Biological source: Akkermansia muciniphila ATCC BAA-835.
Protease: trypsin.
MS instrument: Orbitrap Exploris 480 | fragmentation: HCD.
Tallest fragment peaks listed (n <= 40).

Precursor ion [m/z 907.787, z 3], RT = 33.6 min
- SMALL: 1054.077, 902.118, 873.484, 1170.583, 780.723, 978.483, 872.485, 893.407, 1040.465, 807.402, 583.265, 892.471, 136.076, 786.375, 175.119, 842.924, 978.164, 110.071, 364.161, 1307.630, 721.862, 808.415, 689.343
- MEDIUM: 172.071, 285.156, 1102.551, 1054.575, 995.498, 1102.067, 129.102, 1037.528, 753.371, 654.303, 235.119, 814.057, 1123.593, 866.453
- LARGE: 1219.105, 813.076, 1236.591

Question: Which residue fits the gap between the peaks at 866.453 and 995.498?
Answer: The gap is 129.045, which matches glutamate (E), residue mass 129.043.

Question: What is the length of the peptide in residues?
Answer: It contains 24 residues.

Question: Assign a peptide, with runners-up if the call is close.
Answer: NGIPHEGMYTKQELKELVAYCAAR - 0.99

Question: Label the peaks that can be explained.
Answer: 110.071 is H immonium, 136.076 is Y immonium, 172.071 is b2, 175.119 is y1, 235.119 is int PH, 285.156 is b3, 364.161 is int PHE, 583.265 is y5, 654.303 is y6, 753.371 is y7, 813.076 is y21+++, 866.453 is y8, 902.118 is precursor-NH3+++, 995.498 is y9, 1037.528 is y18++, 1123.593 is y10, 1170.583 is y20++, 1219.105 is y21++